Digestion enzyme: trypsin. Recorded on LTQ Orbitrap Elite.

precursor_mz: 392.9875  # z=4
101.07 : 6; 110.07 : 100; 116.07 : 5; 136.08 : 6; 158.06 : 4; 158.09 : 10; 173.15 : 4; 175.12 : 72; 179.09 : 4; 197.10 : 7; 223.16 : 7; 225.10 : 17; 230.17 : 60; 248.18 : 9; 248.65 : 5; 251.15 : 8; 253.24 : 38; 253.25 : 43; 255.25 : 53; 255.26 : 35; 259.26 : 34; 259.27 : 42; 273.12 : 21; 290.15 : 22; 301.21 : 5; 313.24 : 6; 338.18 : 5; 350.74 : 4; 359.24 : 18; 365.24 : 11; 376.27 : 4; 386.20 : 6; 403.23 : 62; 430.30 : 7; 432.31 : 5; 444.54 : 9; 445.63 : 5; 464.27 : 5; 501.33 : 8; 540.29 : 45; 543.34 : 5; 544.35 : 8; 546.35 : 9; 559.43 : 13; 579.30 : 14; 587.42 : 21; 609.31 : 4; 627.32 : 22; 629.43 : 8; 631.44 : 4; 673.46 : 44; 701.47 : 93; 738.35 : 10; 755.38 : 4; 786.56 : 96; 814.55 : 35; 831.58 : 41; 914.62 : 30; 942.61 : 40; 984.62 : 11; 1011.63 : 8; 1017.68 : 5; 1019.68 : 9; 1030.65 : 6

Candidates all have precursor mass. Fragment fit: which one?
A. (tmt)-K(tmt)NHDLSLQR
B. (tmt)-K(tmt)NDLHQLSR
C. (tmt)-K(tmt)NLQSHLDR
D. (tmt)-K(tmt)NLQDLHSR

(tmt)-K(tmt)NLQSHLDR, option C.

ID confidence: confident
Identified fragments:
- Q immonium, 101.07
- H immonium, 110.07
- y1-NH3, 158.09
- y1, 175.12
- int SH-CO, 197.10
- int HL-CO, 223.16
- int SH, 225.10
- intact tag, 230.17
- int HL, 251.15
- y2-NH3, 273.12
- y2, 290.15
- int SHL, 338.18
- y3-NH3, 386.20
- y3, 403.23
- y4, 540.29
- a1, 559.43
- b1, 587.42
- y5-H2O, 609.31
- y5, 627.32
- b2, 701.47
- y6-NH3, 738.35
- y6, 755.38
- a3, 786.56
- b3, 814.55
- a4, 914.62
- b4, 942.61
- b5-H2O, 1011.63